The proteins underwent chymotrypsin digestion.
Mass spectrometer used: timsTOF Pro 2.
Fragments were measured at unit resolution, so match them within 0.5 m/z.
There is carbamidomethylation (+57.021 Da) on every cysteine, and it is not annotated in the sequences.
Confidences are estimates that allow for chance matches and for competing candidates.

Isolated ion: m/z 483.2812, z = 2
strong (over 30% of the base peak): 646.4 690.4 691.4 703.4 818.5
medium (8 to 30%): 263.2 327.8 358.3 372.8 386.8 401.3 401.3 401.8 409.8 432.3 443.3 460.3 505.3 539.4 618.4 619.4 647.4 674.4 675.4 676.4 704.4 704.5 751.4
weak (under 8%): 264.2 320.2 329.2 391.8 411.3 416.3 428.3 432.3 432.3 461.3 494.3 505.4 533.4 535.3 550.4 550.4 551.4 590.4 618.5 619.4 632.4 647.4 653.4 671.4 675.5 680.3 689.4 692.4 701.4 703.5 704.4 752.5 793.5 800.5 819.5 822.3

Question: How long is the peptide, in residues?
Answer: It has 8 residues.

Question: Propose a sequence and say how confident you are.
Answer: FKRTLGPF
Est. probability: 0.99

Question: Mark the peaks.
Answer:
ion	m/z
y2	263.2
y3	320.2
y6	690.4
y7	818.5
y7++	409.8
b3	432.3
b4	533.4
b5	646.4
b6	703.4
a4	505.3
a5	618.4
a6	675.4
b5 isotope	647.4
y7 isotope	819.5

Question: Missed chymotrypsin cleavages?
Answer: 2 left uncut: after F1 and L5.

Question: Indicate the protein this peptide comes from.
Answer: Alpha-crystallin A chain (CRYAA, P02489), residues 10 to 17.